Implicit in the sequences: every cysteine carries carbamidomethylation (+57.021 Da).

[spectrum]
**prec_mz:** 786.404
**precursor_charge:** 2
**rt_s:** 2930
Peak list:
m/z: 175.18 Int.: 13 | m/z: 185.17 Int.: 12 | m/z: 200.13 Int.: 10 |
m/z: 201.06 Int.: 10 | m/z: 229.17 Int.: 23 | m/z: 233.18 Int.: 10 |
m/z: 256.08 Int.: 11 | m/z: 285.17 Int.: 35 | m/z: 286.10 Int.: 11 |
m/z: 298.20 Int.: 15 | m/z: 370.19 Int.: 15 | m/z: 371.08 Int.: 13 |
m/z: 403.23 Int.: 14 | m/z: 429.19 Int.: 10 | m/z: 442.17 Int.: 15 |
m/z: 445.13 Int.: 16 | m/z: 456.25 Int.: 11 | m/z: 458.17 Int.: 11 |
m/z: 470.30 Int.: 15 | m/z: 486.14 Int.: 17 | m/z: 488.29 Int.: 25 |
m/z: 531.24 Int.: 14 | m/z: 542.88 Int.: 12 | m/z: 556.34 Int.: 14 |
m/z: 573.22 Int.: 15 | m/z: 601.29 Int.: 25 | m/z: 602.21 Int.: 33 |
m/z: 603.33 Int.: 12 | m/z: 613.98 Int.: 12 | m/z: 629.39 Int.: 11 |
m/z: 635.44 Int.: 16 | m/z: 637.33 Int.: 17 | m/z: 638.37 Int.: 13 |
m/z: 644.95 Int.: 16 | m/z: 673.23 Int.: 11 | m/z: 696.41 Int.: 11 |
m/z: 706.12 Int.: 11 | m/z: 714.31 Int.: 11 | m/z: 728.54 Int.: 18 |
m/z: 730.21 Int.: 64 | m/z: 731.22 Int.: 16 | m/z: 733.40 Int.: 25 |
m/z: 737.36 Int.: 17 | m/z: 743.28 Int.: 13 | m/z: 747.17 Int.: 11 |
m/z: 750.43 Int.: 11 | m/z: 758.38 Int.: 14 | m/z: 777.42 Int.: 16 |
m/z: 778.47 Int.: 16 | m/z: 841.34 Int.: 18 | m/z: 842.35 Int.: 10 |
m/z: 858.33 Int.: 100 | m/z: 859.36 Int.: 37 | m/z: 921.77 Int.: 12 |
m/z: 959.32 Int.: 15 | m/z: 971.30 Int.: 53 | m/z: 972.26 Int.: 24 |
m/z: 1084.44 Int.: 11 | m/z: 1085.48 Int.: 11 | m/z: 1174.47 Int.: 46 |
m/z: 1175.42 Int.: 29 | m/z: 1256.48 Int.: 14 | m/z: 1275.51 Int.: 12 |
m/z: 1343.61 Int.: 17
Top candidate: LDSGDLLQQAQEVR
Estimated probability: 0.99
Other contenders: none close
Formula: C65H110N20O25
Calculated monoisotopic mass: 1570.7951 Da
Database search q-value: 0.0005
Measured neutral mass: 1570.793 Da
Residues the ladder does not order: L1-D2, G4-D5, E12-V13
Peaks accounted for:
mz,ion
175.18,y1
229.17,b2
256.08,y2-H2O
298.20,b3-H2O
403.23,y3
486.14,y8^2+
488.29,b5
531.24,y4
542.88,y9^2+
573.22,a6
601.29,b6
602.21,y5
603.33,y5 M+1
696.41,b7-H2O
714.31,b7
730.21,y6
731.22,y6 M+1
777.42,precursor-H2O^2+
841.34,y7-NH3
858.33,y7
859.36,y7 M+1
971.30,y8
972.26,y8 M+1
1084.44,y9
1256.48,y11
1343.61,y12

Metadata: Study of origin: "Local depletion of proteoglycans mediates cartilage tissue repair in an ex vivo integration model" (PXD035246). The analysed material came from Sus scrofa domesticus. The sample: material: articular cartilage explant; medium: SILAC DMEM with 10% dialyzed FBS, heavy arginine and lysine. Proteins were proteolysed with trypsin. Instrument = Orbitrap Fusion Lumos; fragmentation = HCD. Fragment m/z values are accurate only to about 0.5.